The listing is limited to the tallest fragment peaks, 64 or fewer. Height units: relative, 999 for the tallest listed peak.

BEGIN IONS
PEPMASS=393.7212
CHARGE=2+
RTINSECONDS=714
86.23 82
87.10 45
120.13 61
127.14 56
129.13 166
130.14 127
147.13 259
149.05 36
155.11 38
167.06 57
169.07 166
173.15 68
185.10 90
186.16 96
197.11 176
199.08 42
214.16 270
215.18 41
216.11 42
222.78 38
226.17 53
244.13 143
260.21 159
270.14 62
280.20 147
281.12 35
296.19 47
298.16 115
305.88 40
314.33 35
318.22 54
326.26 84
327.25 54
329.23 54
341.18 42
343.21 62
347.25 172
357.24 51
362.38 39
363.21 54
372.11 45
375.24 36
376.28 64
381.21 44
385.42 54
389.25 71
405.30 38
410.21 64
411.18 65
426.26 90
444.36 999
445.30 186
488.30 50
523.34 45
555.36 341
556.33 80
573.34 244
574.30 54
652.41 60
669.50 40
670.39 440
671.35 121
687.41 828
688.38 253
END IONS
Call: VNELSPK
Confidence: 95%
Not ruled out: none in contention
Modified residues: none; Bond coverage: 5 of 6; Protein match: TerB-C domain-containing protein (Ccel_0962, B8I964); Observed mass: 785.428 Da
Annotation: 86.23: imm L/I | 129.13: y1-H2O | 147.13: y1 | 186.16: a2 | 197.11: b2-NH3 | 214.16: b2 | 226.17: y2-H2O | 244.13: y2 | 326.26: b3-NH3 | 343.21: b3 | 426.26: y4-H2O | 444.36: y4 | 445.30: y4 isotope | 555.36: y5-H2O | 573.34: y5 | 574.30: y5 isotope | 670.39: y6-NH3 | 671.35: y6-NH3 isotope | 687.41: y6 | 688.38: y6 isotope

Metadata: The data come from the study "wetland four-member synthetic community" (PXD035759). The sample was digested using trypsin. Measured on LTQ Orbitrap Elite (HCD). Fragment tolerance: 0.5 m/z.